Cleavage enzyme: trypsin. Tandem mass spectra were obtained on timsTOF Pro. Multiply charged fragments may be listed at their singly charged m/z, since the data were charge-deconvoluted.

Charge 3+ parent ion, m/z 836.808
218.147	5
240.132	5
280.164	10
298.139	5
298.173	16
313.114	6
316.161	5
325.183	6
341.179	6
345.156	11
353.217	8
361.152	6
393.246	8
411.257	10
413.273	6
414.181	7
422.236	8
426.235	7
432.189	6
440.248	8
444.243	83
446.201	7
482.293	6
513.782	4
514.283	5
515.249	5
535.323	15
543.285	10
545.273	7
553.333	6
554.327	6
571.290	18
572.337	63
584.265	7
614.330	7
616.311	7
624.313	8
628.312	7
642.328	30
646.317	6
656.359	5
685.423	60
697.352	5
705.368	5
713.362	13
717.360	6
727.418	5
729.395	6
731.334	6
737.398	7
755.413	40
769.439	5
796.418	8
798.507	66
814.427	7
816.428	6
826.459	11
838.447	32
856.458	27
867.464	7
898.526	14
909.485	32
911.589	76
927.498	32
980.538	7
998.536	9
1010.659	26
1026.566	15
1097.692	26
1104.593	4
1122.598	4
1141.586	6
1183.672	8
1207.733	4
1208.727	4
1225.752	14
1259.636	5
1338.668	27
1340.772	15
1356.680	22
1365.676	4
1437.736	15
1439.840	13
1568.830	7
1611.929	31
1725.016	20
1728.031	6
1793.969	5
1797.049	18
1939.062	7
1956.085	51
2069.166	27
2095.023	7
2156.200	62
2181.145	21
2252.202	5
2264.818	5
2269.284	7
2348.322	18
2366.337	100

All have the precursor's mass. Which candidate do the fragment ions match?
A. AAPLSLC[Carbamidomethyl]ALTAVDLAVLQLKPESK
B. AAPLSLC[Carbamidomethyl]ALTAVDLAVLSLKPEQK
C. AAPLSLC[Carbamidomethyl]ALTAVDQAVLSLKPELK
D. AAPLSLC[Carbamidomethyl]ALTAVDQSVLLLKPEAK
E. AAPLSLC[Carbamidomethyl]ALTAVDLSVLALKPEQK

D, that is, AAPLSLC[Carbamidomethyl]ALTAVDQSVLLLKPEAK. b and y ions that find a matching peak: 18 for A, 18 for B, 19 for C, 26 for D and 18 for E.

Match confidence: 0.99
Labelled peaks: y2 (218.147) | b3 (240.132) | PLS-H2O internal (280.164) | PEA internal (298.139) | PLS internal (298.173) | LC[Carbamidomethyl]A internal (345.156) | b4 (353.217) | SLC[Carbamidomethyl] internal (361.152) | PLSL internal (411.257) | SVLL internal (413.273) | b5-H2O (422.236) | y4-H2O (426.235) | SLC[Carbamidomethyl]A internal (432.189) | b5 (440.248) | y4 (444.243) | b6-H2O (535.323) | b6 (553.333) | y5-H2O (554.327) | PLSLC[Carbamidomethyl] internal (571.290) | y5 (572.337) | PLSLC[Carbamidomethyl]A internal (642.328) | y6 (685.423) | b7 (713.362) | y7 (798.507) | y17^2 (898.526) | y8 (911.589) | b10 (998.536) | y9 (1010.659) | y19-NH3^2 (1026.566) | y10 (1097.692) | y22^2 (1183.672) | y11-H2O (1207.733) | y11-NH3 (1208.727) | y11 (1225.752) | y12 (1340.772) | y13 (1439.840) | y15 (1611.929) | y16 (1725.016) | y18-NH3 (1939.062) | y18 (1956.085) | y19 (2069.166) | y20 (2156.200) | y21 (2269.284) | y22-H2O (2348.322) | y22 (2366.337)